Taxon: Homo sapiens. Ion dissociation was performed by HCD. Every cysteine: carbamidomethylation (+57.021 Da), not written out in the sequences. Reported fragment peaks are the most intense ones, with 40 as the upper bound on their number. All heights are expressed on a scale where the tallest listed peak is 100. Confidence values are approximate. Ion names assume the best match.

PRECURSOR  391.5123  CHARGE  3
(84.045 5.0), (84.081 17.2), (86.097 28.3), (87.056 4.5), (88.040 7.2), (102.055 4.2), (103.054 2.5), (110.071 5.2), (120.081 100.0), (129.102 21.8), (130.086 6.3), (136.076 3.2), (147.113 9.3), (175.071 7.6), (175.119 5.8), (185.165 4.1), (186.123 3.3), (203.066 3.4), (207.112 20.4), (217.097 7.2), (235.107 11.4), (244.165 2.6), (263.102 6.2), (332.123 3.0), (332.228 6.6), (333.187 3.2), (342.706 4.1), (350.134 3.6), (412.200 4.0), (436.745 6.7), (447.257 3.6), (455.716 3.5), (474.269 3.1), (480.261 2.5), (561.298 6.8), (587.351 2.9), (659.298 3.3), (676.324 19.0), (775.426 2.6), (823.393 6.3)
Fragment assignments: {"y1": 147.113, "y3": 332.228, "y4": 447.257, "y5": 561.298, "y6": 676.324, "y7": 823.393, "y7²⁺": 412.200, "y8²⁺": 455.716, "b2": 263.102, "b3": 350.134, "y1-H2O": 129.102, "y1-NH3": 130.086, "y6-NH3": 659.298, "b3-H2O": 332.123, "a2": 235.107, "internal-DS-CO": 175.071, "internal-GK": 186.123, "internal-DS": 203.066, "imm(K-NH3)": 84.081, "imm(N)": 87.056, "imm(D)": 88.040, "imm(F)": 120.081}
Hits:
* FDSFDNDGKK (almost certain)
Monoisotopic mass: 1171.5146 Da; Residues the ladder does not order: F1-D2, G8-K9